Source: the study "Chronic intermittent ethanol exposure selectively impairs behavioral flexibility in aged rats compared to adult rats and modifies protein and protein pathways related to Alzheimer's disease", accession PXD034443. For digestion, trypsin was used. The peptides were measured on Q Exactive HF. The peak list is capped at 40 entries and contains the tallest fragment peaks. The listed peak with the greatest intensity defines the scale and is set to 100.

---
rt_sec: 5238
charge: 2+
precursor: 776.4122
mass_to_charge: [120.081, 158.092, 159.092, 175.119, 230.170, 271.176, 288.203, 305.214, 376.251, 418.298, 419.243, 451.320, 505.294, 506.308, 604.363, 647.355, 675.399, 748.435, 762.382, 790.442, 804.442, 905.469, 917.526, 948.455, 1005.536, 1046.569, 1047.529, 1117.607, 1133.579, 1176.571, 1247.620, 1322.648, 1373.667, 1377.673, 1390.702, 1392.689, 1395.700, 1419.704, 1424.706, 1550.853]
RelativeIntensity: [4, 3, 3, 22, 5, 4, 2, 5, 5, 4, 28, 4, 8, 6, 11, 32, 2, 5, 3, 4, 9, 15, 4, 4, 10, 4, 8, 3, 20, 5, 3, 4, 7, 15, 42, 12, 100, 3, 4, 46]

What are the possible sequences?
(tmtpro)-AEVWDLDMLR
How sure: very strong, 99%

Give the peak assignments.
158.092 [y1-NH3+], 159.092 [imm(W)], 175.119 [y1+], 271.176 [y2-NH3+], 288.203 [y2+], 305.214 [cleaved tag], 376.251 [b1+], 419.243 [y3+], 505.294 [b2+], 604.363 [b3+], 647.355 [y5+], 762.382 [y6+], 790.442 [b4+], 905.469 [b5+], 948.455 [y7+], 1047.529 [y8+], 1133.579 [b7+], 1176.571 [y9+]

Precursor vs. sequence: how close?
The theoretical value, m/z 776.4117, yields a relative error of +0.7 ppm.

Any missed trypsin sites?
None present.